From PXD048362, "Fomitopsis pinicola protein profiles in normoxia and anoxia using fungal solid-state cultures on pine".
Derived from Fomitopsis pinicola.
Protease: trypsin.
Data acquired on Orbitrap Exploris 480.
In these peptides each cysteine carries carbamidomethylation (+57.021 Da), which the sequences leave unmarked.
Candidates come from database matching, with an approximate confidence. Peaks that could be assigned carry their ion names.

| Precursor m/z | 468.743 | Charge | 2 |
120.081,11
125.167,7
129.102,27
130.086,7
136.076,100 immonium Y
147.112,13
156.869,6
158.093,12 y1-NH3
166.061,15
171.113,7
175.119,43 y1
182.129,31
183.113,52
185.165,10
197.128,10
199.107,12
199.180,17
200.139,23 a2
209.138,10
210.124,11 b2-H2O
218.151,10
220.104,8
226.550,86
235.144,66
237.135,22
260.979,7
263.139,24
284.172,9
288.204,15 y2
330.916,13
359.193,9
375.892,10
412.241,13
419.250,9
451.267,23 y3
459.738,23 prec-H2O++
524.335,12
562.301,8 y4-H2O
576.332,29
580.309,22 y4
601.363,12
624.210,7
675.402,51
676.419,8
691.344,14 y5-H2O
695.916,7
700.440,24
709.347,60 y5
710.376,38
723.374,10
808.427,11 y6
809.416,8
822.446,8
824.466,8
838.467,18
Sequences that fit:
- QVEEYLR [0.99]
Modified residues: none
Formula: C41H65N11O14
Explained intensity: 32%
Cleavages seen: 6 of 6
Residues the ladder does not order: none